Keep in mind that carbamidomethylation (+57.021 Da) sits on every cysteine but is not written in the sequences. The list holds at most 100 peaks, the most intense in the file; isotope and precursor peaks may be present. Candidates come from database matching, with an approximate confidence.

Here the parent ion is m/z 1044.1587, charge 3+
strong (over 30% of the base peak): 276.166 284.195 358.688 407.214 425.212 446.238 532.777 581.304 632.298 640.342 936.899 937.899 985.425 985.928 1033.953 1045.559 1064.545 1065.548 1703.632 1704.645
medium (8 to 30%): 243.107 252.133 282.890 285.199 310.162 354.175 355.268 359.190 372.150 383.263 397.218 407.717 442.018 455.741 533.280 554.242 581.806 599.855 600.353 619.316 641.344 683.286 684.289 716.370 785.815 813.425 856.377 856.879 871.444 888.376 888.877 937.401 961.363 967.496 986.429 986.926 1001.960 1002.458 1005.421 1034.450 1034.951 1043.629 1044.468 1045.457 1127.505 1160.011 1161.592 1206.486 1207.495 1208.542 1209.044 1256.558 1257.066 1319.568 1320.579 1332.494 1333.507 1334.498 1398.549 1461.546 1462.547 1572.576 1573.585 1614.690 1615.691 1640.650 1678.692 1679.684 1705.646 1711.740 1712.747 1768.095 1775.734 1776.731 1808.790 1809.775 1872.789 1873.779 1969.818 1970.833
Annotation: 276.166: y2, 632.298: y6, 1005.421: y11, 1206.486: y14, 1319.568: y15, 1678.692: y18, 1775.734: y19, 888.376: y19++, 1872.789: y20, 936.899: y20++, 1969.818: y21, 985.425: y21++, 1033.953: y22++, 1256.558: y27++, 354.175: b5, 425.212: b6, 619.316: b8, 716.370: b9, 813.425: b10, 1064.545: b13, 1161.592: b14, 1614.690: y18-CH4SO, 1711.740: y19-CH4SO, 856.377: y19-CH4SO++, 1808.790: y20-CH4SO, 397.218: a6, 252.133: int. PPG, 446.238: int. PPPPG, 856.879: y19-CH4SO++ isotope, 888.877: y19++ isotope, 937.401: y20++ isotope, 937.899: y20++ 2nd isotope, 985.928: y21++ isotope, 986.429: y21++ 2nd isotope, 986.926: y21++ 3rd isotope, 1034.450: y22++ isotope, 1034.951: y22++ 2nd isotope, 1065.548: b13 isotope, 1207.495: y14 isotope, 1257.066: y27++ isotope, 1320.579: y15 isotope, 1615.691: y18-CH4SO isotope, 1679.684: y18 isotope, 1712.747: y19-CH4SO isotope, 1776.731: y19 isotope, 1873.779: y20 isotope, 1970.833: y21 isotope
Shortlist:
#1 PAAGGAPPPPPPGPPPPPM[Oxidation]DLGGSSGGGDSGPDTR	70%
#2 APAGGAPPPPPPGPPPPPM[Oxidation]DLGGSSGGGDSGPDTR	5%
The order of two neighbouring residues is in doubt.
Measured neutral mass: 3129.454 Da
Likely also present: VLAVNQENEQM[Oxidation]MEDYEK, charge 2, m/z 1043.46; its peaks: 284.195: b3, 383.263: b4, 554.242: y4, 683.286: y5, 961.363: y7, 1332.494: y10, 1461.546: y11, 1703.632: y13

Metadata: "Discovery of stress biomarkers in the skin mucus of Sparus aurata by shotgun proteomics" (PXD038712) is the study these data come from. Sample source (organism): Sparus aurata. The sample: material: skin mucus; treatment: hypoxia. Digestion protease: trypsin. For these measurements the instrument was Q Exactive.